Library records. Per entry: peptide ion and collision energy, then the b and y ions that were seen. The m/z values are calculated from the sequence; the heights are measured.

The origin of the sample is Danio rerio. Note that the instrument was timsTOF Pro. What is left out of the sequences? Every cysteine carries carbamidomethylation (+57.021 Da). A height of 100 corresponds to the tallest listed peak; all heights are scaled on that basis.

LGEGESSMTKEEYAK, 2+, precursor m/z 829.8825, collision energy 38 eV
300.1554 59 b3
357.1768 41 b4
381.2133 100 y3
486.2195 70 b5
510.2558 60 y4
573.2515 16 b6
639.2985 57 y5
791.3240 32 b8
868.4411 30 y7
999.4816 33 y8
1020.4666 35 b10
1086.5135 48 y9
1149.5093 17 b11
1173.5457 41 y10
1302.5883 17 y11
1359.6096 33 y12

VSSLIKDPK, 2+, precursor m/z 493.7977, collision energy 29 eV
244.1656 80 y2
274.1397 16 b3
359.1925 17 y3
387.2238 17 b4
487.2875 27 y4
500.3079 25 b5
600.3715 35 y5
628.4028 18 b6
713.4556 27 y6
743.4298 100 b7
800.4876 37 y7
840.4825 8 b8
887.5197 43 y8

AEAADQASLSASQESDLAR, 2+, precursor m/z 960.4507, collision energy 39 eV
246.1561 52 y2
272.1241 40 b3
343.1612 100 b4
359.2401 21 y3
458.1881 47 b5
474.2671 40 y4
561.2991 21 y5
586.2467 19 b6
657.2839 39 b7
690.3417 19 y6
744.3159 22 b8
818.4003 20 y7
857.4000 20 b9
905.4323 11 y8
944.4319 12 b10
976.4694 27 y9
1015.4691 9 b11
1063.5015 42 y10
1176.5854 10 y11
1263.6176 21 y12
1334.6547 42 y13
1674.7454 30 b17

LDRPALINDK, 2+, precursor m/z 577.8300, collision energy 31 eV
229.1183 16 b2
262.1397 23 y2
376.1827 37 y3
385.2194 16 b3
482.2722 8 b4
489.2667 25 y4
553.3093 39 b5
602.3508 2 y5
666.3933 100 b6
673.3879 6 y6
770.4407 28 y7
779.4774 38 b7
893.5203 26 b8
926.5418 9 y8
1008.5472 20 b9
1041.5687 6 y9

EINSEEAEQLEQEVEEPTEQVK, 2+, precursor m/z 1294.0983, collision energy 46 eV
246.1812 54 y2
374.2398 48 y3
444.2089 63 b4
503.2824 83 y4
573.2515 94 b5
604.3301 22 y5
701.3828 96 y6
702.2941 94 b6
773.3312 80 b7
830.4254 33 y7
902.3738 100 b8
959.4680 78 y8
1030.4324 87 b9
1058.5364 43 y9
1143.5165 83 b10
1187.5790 37 y10
1315.6376 19 y11

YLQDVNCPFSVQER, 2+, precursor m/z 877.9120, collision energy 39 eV
277.1547 65 b2
304.1616 39 y2
405.2133 73 b3
432.2201 65 y3
520.2402 100 b4
531.2885 36 y4
618.3206 13 y5
619.3086 31 b5
733.3515 49 b6
765.3890 13 y6
862.4418 12 y7
893.3822 29 b7
1022.4724 12 y8
1136.5153 12 y9
1137.5034 15 b9
1235.5837 27 y10

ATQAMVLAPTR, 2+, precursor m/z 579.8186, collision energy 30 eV
276.1666 9 y2
301.1506 48 b3
372.1878 49 b4
373.2194 36 y3
444.2565 40 y4
503.2282 27 b5
557.3406 61 y5
602.2966 45 b6
656.4090 100 y6
715.3807 8 b7
786.4178 39 b8
787.4495 41 y7
858.4866 31 y8
986.5452 18 y9

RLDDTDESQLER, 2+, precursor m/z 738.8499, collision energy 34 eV
304.1616 26 y2
385.2194 65 b3
417.2456 39 y3
500.2463 100 b4
545.3042 37 y4
601.2940 27 b5
632.3362 50 y5
716.3210 68 b6
761.3788 41 y6
845.3635 32 b7
876.4058 47 y7
932.3956 32 b8
977.4534 38 y8
1060.4541 11 b9
1092.4803 11 y9
1173.5382 36 b10
1207.5073 48 y10

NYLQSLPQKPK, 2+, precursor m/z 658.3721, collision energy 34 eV
244.1656 29 y2
278.1135 35 b2
372.2605 96 y3
391.1976 73 b3
500.3191 31 y4
519.2562 55 b4
597.3719 100 y5
606.2882 41 b5
710.4559 46 y6
719.3723 29 b6
797.4880 71 y7
925.5466 70 y8
944.4836 15 b8
1038.6306 47 y9
1072.5786 9 b9
1169.6313 8 b10

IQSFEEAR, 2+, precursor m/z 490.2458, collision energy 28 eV
242.1499 67 b2
246.1561 67 y2
329.1819 61 b3
375.1987 100 y3
476.2504 29 b4
504.2412 92 y4
605.2930 43 b5
651.3097 60 y5
734.3356 16 b6
738.3417 92 y6
866.4003 49 y7

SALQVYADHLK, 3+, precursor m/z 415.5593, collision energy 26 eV
260.1969 54 y2
272.1605 46 b3
373.6952 87 y6^2
397.2558 13 y3
400.2191 32 b4
423.2294 40 y7^2
487.2587 41 y8^2
499.2875 81 b5
512.2827 35 y4
583.3198 69 y5
662.3508 68 b6
746.3832 49 y6
845.4516 57 y7
973.5101 100 y8